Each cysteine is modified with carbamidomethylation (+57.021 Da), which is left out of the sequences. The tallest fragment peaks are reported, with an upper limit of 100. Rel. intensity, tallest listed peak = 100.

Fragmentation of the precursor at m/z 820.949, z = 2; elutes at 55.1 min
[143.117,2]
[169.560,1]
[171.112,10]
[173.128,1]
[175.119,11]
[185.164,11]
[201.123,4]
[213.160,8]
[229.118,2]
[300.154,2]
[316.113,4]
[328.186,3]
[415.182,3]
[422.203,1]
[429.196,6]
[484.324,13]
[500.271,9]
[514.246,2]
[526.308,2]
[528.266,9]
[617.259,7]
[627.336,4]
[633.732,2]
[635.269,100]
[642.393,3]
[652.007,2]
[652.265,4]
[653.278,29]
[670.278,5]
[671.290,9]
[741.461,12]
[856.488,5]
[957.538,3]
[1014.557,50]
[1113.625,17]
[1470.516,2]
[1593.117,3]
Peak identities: {"175.119": "y_1 +R", "484.324": "y_4 +PVI", "642.393": "y_6 +GT", "741.461": "y_7 +V", "856.488": "y_8 +D", "957.538": "y_9 +T", "1014.557": "y_10 +G", "1113.625": "y_11 +V", "171.112": "b_2 +VA", "300.154": "b_3 +Q(deam)", "415.182": "b_4 +D", "528.266": "b_5 +L", "627.336": "b_6 +V", "143.117": "a_2", "500.271": "a_5", "316.113": "internal-AQ(deam)D", "328.186": "internal-DLV", "429.196": "internal-AQ(deam)DL"}
Assignment: VAQ(deam)DLVGTDVGTPVIR
Confidence in the match: 99%
Lower-ranked matches: n/a
PTMs: deamidation on Q3; Intensity explained: 45%; Backbone bonds with an ion: 11 of 15; Order not fixed by the main ion series: V1-A2, G11-T12, P13-I15

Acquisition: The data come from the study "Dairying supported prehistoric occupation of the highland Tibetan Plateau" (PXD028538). Conditions of this sample: extract: SP3 protein extraction, tryptic peptides. The digestion used trypsin. The peptides were measured on Q Exactive.